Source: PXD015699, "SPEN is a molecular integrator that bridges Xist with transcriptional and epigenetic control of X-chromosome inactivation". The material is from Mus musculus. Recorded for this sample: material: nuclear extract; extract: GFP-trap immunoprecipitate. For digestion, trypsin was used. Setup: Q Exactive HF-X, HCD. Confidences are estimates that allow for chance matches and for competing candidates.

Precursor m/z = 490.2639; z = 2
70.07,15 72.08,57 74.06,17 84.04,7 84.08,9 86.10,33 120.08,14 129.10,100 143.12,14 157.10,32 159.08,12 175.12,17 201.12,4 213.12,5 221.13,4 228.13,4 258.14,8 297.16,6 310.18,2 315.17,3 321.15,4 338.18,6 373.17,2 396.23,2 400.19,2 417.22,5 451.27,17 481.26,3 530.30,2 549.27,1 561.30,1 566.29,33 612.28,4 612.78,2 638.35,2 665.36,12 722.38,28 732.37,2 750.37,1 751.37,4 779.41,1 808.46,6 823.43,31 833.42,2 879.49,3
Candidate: GVTGVDLYR - high, 99%
Error: -0.2 ppm; Share of listed intensity explained: 79%; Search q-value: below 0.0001; Protein: Nuclear receptor corepressor 2 (Ncor2, Q9WU42); Position in protein: 1587-1595; Species: Mus musculus
Interpreted peaks:
129.10,a2
72.08,immonium V
86.10,immonium L/I
566.29,y4
157.10,b2
823.43,y7
722.38,y6
451.27,y3
175.12,y1
74.06,immonium T
159.08,internal-TG
665.36,y5
258.14,b3
297.16,b4-H2O
338.18,y2
201.12,internal-VT
321.15,y2-NH3
481.26,parent-H2O^2+
315.17,b4
373.17,internal-TGVD
396.23,b5-H2O
549.27,y4-NH3